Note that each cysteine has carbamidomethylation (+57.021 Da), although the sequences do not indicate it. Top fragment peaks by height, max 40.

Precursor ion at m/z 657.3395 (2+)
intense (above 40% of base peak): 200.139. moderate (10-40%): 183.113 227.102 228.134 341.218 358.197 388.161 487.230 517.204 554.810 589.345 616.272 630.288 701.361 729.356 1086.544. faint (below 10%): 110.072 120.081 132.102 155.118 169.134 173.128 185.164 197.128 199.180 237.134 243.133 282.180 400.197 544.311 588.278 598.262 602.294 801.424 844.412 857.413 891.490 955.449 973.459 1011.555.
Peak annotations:
110.072  immonium H
132.102  y1
169.134  VP-CO internal
197.128  VP internal
200.139  a2
227.102  PE internal
228.134  b2
237.134  HV internal
243.133  y2-H2O
341.218  b3
358.197  y3
388.161  SYH internal
400.197  YHV internal
487.230  y8^2
517.204  ESYH internal
844.412  y7
857.413  b7
955.449  y8-H2O
973.459  y8
1086.544  y9
Match: NLLESYHVPEL
Posterior probability: 99%
Runners-up: none
Theoretical neutral mass: 1312.6663 Da
Mass error: -1.4 ppm
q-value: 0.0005
Source protein: Leucine-rich PPR motif-containing protein, mitochondrial (LRPPRC, P42704)
Protein positions: 628-638
Taxon: Homo sapiens
Observed mass: 1312.664 Da

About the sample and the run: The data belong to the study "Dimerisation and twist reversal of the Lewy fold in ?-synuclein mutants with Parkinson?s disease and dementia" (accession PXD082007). The sample material stems from Homo sapiens. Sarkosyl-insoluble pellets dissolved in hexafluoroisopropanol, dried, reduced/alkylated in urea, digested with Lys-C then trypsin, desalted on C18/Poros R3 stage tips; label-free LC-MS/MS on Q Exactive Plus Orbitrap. Conditions of this sample: material: brain; extract: sarkosyl-insoluble fraction; clinical group: Parkinson's disease; method: label-free LC-MS/MS, Q Exactive Plus. The digestion used trypsin. Fragmentation type: HCD.